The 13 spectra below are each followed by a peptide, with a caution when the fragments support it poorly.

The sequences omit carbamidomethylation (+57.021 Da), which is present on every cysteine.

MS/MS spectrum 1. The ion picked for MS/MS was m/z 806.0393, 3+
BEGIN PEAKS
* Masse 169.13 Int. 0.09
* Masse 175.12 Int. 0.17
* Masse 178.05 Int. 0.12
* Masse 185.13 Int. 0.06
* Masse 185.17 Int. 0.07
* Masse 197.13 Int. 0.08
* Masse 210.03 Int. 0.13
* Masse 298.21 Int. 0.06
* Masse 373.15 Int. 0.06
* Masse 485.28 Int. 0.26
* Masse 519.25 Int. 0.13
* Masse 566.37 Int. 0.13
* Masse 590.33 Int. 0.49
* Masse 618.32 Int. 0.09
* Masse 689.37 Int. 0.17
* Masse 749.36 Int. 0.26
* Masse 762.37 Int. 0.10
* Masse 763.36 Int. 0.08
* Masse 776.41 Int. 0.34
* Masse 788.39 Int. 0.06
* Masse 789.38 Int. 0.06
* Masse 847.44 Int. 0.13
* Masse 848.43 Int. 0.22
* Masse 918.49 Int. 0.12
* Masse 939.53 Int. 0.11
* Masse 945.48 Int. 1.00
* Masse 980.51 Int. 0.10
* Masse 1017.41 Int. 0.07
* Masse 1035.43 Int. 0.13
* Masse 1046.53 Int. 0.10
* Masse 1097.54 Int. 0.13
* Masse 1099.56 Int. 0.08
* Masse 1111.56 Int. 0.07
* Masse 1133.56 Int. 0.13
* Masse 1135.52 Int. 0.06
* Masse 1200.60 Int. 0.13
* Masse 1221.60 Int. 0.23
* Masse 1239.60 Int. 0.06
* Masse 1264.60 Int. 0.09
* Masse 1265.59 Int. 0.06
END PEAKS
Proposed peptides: {"QFGGFNNGSGSVMSTPVMVSQER": "strong, 90%"}
Mass error: +0.6 ppm
Bond coverage: 9 of 22
Species: Saccharomyces cerevisiae
Order taken from the database: Q1-V12, S20-E22
Identified fragments: 175.12 (y1); 519.25 (y4); 618.32 (y5); 749.36 (y6); 848.43 (y7); 945.48 (y8); 1046.53 (y9); 1133.56 (y10); 1264.60 (y11); 1135.52 (y22-H2O^2); 373.15 (b4-NH3); 1035.43 (b11-H2O); 169.13 (PV-CO internal); 197.13 (PV internal)

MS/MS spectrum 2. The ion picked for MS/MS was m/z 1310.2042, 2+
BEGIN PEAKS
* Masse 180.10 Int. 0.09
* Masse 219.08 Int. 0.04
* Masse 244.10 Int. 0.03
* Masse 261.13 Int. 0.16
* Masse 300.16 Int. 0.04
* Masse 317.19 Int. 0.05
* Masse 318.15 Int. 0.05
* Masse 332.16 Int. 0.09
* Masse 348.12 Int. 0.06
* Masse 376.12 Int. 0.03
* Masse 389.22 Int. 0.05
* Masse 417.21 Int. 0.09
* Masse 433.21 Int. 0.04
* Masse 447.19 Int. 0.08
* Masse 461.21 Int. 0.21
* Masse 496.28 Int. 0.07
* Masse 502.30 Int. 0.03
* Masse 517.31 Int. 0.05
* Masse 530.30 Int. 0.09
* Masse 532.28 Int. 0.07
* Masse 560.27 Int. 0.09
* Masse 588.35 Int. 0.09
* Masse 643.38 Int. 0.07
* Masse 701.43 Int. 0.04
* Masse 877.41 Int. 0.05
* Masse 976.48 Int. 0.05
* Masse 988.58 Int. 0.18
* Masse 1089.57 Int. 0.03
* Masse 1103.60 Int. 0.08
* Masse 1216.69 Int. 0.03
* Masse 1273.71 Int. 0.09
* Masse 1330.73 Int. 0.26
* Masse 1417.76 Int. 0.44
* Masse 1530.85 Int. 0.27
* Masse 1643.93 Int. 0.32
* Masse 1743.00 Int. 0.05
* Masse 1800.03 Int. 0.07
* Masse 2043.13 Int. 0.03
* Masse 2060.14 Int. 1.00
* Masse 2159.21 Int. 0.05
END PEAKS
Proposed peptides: {"LM[+15.9949]AEVPYGVLLSGGLDSSLIASIAAR": "very strong, 99%"}
Mass error: -1.9 ppm
Bond coverage: 18 of 25
Species: Saccharomyces cerevisiae
Order taken from the database: L1-M2, P6-Y7, S17-L19, S22-I23, A24-R26
Identified fragments: 317.19 (y3); 517.31 (y5); 588.35 (y6); 701.43 (y7); 988.58 (y10); 1103.60 (y11); 1216.69 (y12); 1273.71 (y13); 1330.73 (y14); 1417.76 (y15); 1530.85 (y16); 1643.93 (y17); 1743.00 (y18); 1800.03 (y19); 2060.14 (y21); 2159.21 (y22); 261.13 (b2); 332.16 (b3); 461.21 (b4); 560.27 (b5); 877.41 (b8); 976.48 (b9); 1089.57 (b10); 2043.13 (y21-NH3); 496.28 (b5-CH4SO); 433.21 (a4); 532.28 (a5); 219.08 (M[+15.9949]A internal); 300.16 (AEV internal); 318.15 (PYG internal); 348.12 (M[+15.9949]AE internal); 417.21 (VPYG internal); 447.19 (M[+15.9949]AEV internal); 530.30 (PYGVL internal); 643.38 (PYGVLL internal)

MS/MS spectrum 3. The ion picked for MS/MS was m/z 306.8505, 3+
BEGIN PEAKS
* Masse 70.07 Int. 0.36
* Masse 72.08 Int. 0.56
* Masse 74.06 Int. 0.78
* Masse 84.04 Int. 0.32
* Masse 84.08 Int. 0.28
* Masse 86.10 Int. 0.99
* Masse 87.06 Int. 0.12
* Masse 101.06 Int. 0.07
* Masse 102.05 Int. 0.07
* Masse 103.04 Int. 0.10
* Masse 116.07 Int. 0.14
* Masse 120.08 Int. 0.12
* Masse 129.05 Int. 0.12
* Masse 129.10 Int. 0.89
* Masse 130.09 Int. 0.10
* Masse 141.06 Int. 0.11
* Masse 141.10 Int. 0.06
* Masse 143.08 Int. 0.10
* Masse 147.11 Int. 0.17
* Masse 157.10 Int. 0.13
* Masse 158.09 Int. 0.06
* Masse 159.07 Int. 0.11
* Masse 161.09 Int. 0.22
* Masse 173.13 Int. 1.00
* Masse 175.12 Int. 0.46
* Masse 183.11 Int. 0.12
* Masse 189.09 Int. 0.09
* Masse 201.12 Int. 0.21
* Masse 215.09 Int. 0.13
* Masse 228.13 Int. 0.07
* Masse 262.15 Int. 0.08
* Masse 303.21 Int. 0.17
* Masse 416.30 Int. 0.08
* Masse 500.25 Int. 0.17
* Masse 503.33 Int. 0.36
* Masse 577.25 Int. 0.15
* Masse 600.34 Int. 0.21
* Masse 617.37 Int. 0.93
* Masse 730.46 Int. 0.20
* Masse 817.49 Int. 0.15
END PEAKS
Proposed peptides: {"TSLNSIKR": "very strong, 99%"}
Mass error: +0.3 ppm
Bond coverage: 7 of 7
Order taken from the database: none
Identified fragments: 175.12 (y1); 303.21 (y2); 416.30 (y3); 503.33 (y4); 617.37 (y5); 730.46 (y6); 817.49 (y7); 189.09 (b2); 158.09 (y1-NH3); 600.34 (y5-NH3); 74.06 (a1); 161.09 (a2); 173.13 (SL-CO internal); 183.11 (SL-H2O internal); 201.12 (SL internal); 228.13 (LN internal); 84.08 (imm K-NH3); 86.10 (imm L/I); 87.06 (imm N)

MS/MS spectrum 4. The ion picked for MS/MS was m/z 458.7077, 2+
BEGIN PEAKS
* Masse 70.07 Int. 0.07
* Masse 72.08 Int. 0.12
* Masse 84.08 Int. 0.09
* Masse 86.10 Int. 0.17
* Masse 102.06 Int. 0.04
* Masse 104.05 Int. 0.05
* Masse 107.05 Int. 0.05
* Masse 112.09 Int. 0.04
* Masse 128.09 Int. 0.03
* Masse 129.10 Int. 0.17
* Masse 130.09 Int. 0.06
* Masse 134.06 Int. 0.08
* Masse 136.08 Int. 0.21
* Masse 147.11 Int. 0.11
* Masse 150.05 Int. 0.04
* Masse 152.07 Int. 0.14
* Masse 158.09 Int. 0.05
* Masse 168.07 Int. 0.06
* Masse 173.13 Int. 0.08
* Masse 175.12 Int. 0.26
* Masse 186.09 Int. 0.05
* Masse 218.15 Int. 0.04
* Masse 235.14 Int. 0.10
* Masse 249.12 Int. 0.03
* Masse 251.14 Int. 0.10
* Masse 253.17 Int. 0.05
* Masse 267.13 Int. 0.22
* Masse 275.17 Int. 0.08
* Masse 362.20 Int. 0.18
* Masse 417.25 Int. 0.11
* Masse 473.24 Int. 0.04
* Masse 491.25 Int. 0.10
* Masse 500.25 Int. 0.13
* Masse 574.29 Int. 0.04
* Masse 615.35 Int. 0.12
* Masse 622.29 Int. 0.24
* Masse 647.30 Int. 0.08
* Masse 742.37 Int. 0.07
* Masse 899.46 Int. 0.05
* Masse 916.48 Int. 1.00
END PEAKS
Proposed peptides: no peptide assigned

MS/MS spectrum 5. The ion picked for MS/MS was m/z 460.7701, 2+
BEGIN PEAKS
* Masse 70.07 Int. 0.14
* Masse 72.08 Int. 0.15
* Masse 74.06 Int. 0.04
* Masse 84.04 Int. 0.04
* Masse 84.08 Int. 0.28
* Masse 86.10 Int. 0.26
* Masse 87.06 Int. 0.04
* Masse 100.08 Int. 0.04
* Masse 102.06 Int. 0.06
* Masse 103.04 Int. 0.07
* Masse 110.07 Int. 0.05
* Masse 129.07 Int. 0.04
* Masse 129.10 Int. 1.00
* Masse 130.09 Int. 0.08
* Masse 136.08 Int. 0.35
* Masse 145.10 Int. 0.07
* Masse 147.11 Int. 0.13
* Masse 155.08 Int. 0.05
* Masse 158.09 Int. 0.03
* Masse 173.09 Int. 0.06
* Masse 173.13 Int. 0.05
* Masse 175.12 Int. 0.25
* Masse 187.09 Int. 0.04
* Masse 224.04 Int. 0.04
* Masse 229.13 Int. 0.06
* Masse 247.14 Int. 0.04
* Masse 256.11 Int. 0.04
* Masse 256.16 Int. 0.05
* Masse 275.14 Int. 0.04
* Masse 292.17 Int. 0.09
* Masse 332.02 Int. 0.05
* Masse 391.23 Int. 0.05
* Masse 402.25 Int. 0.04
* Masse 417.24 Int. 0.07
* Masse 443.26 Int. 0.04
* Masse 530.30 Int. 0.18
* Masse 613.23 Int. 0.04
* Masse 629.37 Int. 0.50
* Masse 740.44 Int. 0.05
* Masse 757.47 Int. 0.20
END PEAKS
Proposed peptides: {"YKVQNIR": "strong, 90%"}
Mass error: +1.8 ppm
Bond coverage: 5 of 6
Species: Saccharomyces cerevisiae
Order taken from the database: N5-I6
Identified fragments: 175.12 (y1); 402.25 (y3); 530.30 (y4); 629.37 (y5); 757.47 (y6); 292.17 (b2); 391.23 (b3); 158.09 (y1-NH3); 740.44 (y6-NH3); 275.14 (b2-NH3); 72.08 (imm V); 84.04 (imm Q-NH3); 84.08 (imm K-NH3); 86.10 (imm L/I); 87.06 (imm N); 136.08 (imm Y)

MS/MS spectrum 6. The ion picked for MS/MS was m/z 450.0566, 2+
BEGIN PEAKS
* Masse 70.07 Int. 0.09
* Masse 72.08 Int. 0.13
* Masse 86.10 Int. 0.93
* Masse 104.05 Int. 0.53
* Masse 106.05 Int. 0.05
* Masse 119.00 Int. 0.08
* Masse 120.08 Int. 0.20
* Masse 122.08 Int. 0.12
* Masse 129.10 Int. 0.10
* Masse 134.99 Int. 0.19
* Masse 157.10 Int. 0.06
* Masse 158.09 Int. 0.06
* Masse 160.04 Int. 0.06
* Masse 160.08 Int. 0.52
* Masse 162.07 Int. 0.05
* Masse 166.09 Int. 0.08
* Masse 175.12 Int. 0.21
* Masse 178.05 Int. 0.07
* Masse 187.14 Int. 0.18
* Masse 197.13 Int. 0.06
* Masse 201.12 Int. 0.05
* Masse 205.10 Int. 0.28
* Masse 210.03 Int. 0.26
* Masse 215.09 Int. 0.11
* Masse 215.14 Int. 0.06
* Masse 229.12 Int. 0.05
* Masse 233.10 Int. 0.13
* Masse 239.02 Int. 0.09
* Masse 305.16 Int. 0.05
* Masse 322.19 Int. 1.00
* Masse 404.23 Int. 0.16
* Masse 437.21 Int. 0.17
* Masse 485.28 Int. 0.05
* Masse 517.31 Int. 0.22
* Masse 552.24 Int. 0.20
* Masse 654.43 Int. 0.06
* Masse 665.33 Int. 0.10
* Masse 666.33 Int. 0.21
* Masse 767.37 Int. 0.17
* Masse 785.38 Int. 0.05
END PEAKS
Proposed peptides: unidentified

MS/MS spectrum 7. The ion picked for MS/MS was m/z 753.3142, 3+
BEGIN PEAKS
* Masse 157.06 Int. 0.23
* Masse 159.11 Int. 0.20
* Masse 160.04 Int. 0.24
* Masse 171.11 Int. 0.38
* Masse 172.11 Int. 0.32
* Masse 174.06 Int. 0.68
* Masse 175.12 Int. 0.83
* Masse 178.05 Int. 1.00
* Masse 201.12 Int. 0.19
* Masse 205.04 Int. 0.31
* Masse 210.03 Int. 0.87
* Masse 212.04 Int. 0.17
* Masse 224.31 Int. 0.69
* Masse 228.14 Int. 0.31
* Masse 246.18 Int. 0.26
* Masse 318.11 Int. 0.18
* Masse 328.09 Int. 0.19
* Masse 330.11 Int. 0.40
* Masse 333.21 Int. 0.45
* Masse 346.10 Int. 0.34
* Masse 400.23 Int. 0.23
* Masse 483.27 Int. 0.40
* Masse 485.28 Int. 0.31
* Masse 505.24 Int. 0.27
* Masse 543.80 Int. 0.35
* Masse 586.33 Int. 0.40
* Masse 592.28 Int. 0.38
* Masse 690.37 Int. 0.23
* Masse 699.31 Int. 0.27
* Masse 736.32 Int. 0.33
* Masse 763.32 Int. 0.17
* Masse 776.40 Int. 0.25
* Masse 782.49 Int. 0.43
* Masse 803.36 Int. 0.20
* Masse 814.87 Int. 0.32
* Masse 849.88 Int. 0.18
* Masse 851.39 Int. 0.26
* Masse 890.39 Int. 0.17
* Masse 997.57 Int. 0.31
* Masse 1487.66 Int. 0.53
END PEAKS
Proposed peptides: not identified

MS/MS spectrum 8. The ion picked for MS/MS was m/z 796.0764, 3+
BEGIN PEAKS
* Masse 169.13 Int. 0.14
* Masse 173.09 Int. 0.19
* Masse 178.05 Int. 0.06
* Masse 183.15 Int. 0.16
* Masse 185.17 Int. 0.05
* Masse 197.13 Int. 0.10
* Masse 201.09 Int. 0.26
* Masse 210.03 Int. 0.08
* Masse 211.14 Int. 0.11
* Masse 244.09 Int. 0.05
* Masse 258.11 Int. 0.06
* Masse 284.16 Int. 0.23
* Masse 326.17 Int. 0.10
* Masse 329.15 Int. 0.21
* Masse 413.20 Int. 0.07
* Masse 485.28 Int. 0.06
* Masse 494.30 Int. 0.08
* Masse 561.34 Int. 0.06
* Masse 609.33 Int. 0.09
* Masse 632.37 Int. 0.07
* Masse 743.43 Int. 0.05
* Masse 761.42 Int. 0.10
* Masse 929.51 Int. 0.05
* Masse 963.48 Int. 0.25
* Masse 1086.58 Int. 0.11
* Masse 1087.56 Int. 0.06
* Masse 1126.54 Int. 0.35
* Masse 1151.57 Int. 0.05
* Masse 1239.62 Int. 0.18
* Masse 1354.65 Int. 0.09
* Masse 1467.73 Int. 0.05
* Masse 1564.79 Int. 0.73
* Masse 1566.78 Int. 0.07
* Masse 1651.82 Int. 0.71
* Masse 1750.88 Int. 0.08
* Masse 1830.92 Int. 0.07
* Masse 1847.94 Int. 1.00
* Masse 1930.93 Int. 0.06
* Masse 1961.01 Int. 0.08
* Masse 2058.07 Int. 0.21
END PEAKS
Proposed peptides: no confident match

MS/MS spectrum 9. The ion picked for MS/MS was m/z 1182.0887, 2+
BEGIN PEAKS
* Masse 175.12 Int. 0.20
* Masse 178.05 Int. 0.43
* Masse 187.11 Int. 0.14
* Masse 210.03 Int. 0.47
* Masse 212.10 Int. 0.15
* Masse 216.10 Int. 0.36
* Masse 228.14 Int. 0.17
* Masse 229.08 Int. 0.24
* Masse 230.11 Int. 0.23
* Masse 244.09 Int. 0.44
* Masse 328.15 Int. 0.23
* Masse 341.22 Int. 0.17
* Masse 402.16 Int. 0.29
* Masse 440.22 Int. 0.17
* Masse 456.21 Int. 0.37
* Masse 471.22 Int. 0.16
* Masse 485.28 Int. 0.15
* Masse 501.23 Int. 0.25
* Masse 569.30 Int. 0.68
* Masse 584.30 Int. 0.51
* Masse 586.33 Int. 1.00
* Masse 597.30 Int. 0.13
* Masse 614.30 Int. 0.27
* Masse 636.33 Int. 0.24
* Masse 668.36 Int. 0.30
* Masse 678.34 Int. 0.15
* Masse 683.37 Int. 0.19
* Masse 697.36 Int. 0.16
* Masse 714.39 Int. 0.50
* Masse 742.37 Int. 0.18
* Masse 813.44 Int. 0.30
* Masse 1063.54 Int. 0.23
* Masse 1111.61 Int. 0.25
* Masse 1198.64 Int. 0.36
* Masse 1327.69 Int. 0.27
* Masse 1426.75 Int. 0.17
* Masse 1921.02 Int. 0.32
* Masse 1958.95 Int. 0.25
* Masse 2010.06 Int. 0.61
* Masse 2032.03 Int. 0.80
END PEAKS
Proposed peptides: unidentified

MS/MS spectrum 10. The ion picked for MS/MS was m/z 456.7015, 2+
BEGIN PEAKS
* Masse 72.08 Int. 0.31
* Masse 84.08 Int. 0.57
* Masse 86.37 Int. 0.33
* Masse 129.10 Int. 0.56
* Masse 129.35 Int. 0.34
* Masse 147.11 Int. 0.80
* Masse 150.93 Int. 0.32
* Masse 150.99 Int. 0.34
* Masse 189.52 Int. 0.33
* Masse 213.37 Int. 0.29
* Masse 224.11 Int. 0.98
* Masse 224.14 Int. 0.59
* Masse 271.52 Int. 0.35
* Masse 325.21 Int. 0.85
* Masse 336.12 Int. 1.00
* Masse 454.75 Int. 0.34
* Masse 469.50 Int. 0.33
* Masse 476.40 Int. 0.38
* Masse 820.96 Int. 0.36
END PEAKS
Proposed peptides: no peptide assigned

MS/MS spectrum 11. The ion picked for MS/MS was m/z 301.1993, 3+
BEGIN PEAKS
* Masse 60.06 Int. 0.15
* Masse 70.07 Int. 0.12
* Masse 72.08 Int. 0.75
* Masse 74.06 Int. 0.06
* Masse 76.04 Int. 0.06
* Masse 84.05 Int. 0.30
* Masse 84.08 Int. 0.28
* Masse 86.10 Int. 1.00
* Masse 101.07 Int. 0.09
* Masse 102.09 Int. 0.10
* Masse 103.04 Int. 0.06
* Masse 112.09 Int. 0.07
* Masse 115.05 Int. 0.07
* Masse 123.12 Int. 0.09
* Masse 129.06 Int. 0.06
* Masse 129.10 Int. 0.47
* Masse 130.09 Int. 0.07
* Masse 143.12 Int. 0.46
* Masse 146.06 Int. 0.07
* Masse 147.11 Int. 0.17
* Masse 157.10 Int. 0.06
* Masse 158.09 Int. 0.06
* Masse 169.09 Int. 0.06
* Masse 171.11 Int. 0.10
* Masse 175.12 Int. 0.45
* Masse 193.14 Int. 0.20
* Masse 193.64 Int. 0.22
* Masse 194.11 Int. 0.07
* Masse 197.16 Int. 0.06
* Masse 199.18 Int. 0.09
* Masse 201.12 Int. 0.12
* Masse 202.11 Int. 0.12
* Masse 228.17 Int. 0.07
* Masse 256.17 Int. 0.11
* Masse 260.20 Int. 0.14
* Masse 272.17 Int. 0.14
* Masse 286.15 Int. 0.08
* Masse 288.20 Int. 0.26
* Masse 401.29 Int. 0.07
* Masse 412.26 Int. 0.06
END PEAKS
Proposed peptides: none found

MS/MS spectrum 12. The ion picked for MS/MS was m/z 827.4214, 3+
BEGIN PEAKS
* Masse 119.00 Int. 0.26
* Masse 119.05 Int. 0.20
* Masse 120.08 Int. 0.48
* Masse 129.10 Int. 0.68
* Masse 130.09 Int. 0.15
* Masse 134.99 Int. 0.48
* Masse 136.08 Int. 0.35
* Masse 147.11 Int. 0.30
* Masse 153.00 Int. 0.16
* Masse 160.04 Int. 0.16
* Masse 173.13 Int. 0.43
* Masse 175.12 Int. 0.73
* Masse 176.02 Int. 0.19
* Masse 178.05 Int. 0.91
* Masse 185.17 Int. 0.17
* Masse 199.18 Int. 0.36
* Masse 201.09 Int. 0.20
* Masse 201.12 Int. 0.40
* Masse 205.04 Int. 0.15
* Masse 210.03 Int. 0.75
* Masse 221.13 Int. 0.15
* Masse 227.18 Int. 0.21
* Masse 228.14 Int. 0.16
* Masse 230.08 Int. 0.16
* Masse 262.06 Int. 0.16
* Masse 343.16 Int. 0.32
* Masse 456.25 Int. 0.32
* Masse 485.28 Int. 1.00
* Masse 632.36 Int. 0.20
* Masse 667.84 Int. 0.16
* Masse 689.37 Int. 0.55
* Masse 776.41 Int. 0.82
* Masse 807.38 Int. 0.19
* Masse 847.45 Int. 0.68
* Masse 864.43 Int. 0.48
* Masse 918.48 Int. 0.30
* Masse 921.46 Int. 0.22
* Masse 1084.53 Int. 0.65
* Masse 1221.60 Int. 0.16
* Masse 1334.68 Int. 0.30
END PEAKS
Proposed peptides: unidentified

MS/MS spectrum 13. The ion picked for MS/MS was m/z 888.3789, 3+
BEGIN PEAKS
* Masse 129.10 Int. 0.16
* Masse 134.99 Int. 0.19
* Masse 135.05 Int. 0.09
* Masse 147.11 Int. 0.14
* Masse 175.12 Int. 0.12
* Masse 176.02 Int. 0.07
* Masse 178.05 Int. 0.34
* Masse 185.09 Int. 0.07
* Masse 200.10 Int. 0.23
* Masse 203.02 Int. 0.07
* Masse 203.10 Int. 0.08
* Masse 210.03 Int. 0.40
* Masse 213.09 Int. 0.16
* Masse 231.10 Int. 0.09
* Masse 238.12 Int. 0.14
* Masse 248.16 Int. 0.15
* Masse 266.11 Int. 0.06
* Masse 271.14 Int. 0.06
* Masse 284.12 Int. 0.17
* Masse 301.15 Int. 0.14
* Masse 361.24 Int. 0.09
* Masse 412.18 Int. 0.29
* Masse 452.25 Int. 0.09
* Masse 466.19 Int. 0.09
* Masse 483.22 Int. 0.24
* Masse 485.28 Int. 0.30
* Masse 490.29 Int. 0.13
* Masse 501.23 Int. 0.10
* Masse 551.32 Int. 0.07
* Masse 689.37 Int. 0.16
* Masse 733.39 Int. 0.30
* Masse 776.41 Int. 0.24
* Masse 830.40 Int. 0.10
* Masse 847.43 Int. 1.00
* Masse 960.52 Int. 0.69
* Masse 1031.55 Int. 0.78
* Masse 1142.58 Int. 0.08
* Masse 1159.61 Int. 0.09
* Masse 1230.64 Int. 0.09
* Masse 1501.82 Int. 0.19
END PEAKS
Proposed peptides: none found

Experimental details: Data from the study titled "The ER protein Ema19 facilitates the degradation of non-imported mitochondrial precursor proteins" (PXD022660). Species in the dataset: Chlamydomonas reinhardtii and Saccharomyces cerevisiae. Proteolysis: trypsin. The mass spectrometer was Q Exactive HF. The peak lists were processed by MaxQuant, which moves fragments of known charge to their 1+ m/z.